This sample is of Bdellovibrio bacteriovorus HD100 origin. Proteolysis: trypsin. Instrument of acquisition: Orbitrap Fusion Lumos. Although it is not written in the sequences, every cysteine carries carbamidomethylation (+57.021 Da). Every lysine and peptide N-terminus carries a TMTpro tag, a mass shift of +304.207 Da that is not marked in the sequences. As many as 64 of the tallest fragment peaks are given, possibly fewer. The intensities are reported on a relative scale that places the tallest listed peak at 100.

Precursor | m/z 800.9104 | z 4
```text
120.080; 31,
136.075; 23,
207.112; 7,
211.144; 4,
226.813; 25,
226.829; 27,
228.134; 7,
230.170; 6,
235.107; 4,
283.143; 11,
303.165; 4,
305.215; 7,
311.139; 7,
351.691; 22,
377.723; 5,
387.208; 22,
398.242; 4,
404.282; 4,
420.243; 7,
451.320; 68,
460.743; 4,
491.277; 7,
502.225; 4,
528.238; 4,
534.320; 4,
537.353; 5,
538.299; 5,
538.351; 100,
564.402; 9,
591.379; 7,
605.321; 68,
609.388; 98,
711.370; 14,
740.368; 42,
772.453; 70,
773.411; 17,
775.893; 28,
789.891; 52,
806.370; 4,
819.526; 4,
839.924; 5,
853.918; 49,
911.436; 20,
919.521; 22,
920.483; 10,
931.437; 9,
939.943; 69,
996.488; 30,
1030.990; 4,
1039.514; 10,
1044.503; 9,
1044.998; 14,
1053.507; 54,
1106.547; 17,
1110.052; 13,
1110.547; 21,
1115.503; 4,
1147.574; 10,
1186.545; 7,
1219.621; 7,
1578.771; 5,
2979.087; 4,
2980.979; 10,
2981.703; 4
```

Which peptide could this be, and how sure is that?
DANPAFADLM[Oxidation]FEQNGLNLFYASK
Chance of being right: 99%

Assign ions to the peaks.
120.080 (imm(F)), 136.075 (imm(Y)), 207.112 (internal YA-CO), 228.134 (internal LN), 235.107 (internal YA), 283.143 (internal FY-CO), 305.215 (intact tag), 311.139 (internal FY), 377.723 (y4-H2O++), 398.242 (internal GLNL), 420.243 (b1), 451.320 (y1), 491.277 (b2), 502.225 (internal PAFAD), 538.351 (y2), 591.379 (y3-H2O), 605.321 (b3), 609.388 (y3), 772.453 (y4), 773.411 (b5), 919.521 (y5), 920.483 (b6), 1106.547 (b8), 1219.621 (b9), 1578.771 (b12-CH4SO)